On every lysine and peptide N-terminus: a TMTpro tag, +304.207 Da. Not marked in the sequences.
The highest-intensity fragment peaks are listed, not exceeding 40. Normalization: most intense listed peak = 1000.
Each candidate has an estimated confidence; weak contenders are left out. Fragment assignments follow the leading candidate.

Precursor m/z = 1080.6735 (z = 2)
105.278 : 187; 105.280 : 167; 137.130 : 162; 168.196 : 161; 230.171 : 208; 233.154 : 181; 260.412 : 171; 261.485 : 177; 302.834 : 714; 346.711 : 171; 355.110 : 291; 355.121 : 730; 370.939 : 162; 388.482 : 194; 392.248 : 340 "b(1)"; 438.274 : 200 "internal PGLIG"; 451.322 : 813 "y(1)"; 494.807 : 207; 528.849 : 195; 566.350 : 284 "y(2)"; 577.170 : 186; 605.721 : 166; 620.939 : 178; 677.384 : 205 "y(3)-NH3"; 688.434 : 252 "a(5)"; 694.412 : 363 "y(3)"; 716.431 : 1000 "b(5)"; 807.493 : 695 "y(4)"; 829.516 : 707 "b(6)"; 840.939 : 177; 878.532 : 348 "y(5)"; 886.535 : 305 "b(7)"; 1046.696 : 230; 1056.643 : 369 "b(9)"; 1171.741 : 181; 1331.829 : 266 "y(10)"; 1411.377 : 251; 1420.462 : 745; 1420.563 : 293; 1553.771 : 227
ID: SGPGLIGLGIIALQDK (prob. 99%)
PTMs: only the fixed ones | Precursor mass error: +6.9 ppm | Share of listed intensity explained: 48% | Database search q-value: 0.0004 | Observed mass: 2159.332 Da | Residues whose order the peaks leave open: G2-L5, L8-G9

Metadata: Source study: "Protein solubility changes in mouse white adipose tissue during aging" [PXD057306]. Source species: Mus musculus. The study examines how protein solubility (the insoluble proteome) changes in mouse white adipose tissue with aging. Soluble and insoluble tissue fractions were labeled with 18-plex TMT, pooled into one mix, and analyzed as a series of basic pH reverse phase fractions. Recorded for this sample: run type: fraction series; material: white adipose tissue; fraction: basic pH reverse phase fraction 12. The digest was prepared with trypsin. Spectra were recorded on Q Exactive HF using HCD fragmentation.